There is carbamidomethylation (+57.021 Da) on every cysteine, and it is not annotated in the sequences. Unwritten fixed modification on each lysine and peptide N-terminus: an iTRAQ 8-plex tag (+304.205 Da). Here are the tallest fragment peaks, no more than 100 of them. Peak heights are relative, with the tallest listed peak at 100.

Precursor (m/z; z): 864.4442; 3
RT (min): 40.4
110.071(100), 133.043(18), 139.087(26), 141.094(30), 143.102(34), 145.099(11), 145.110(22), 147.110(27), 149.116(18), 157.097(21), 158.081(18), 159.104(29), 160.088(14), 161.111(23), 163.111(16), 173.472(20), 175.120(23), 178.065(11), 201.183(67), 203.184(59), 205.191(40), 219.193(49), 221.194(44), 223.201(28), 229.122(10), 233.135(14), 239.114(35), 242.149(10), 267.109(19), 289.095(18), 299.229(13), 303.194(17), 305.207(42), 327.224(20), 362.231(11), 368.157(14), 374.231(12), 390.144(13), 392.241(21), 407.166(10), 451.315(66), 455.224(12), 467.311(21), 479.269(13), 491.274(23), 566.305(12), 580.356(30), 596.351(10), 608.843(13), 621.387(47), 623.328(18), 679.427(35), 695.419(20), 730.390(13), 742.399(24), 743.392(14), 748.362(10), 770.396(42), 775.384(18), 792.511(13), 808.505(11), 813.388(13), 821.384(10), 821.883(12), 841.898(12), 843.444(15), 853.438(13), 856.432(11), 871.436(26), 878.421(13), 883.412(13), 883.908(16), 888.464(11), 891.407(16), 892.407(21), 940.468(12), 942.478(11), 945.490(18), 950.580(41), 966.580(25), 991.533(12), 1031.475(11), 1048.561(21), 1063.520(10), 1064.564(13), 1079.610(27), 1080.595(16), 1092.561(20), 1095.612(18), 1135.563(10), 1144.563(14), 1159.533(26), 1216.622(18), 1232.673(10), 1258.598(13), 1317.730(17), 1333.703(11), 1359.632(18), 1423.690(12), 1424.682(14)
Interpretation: no confident match
Precursor neutral mass: 2590.311 Da

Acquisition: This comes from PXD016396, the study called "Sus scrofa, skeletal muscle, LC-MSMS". The material is from Sus scrofa domesticus. The peptides come from proteins digested with trypsin. Acquisition: HCD on Orbitrap Fusion.